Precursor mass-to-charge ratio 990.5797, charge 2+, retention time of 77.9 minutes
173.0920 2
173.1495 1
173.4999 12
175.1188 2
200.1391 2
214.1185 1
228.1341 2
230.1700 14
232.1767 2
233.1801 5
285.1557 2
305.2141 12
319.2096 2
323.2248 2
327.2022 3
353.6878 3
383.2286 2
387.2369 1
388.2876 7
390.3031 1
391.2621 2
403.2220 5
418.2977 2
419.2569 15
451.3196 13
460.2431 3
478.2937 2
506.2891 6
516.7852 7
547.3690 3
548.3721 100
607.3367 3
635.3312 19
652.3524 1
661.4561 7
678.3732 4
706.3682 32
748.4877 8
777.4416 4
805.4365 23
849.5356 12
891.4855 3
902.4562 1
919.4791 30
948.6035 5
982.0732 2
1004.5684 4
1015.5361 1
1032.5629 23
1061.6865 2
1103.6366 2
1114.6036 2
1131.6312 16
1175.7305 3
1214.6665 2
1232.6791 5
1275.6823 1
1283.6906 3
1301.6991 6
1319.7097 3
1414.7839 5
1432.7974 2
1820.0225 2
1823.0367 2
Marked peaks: 451.3196 y(1)+; 548.3721 y(2)+; 661.4561 y(3)+; 748.4877 y(4)+; 849.5356 y(5)+; 948.6035 y(6)+; 1061.6865 y(7)+; 1175.7305 y(8)+; 419.2569 b(1)+; 506.2891 b(2)+; 635.3312 b(3)+; 706.3682 b(4)+; 805.4365 b(5)+; 919.4791 b(6)+; 1032.5629 b(7)+; 1131.6312 b(8)+; 1232.6791 b(9)+; 1319.7097 b(10)+; 1432.7974 b(11)+; 902.4562 b(6)-NH3+; 1015.5361 b(7)-NH3+; 1114.6036 b(8)-NH3+; 1214.6665 b(9)-H2O+; 1301.6991 b(10)-H2O+; 1414.7839 b(11)-H2O+; 391.2621 a(1)+; 478.2937 a(2)+; 607.3367 a(3)+; 678.3732 a(4)+; 777.4416 a(5)+; 891.4855 a(6)+; 1004.5684 a(7)+; 1103.6366 a(8)+; 982.0732 p-NH3++; 200.1391 internal NL-CO; 214.1185 internal VN; 228.1341 internal NL; 285.1557 internal AVN; 327.2022 internal VNL; 305.2141 cleaved tag
Possible peptides:
#1 (tmtpro)-NSEAVNLVTSLPK(tmtpro)	almost certain, 99%
Backbone bonds with an ion: 12 of 12
Protein: Large ribosomal subunit protein bL27m (Mrpl27, A6HI62)
Protein's organism: Rattus norvegicus
Neutral mass: 1979.145 Da
Stretches of unproven order: none

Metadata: Taxon: Rattus norvegicus. Sample conditions: material: whole brain. The protease used was trypsin. Peptides were fragmented with HCD and the spectra were recorded on Orbitrap Fusion.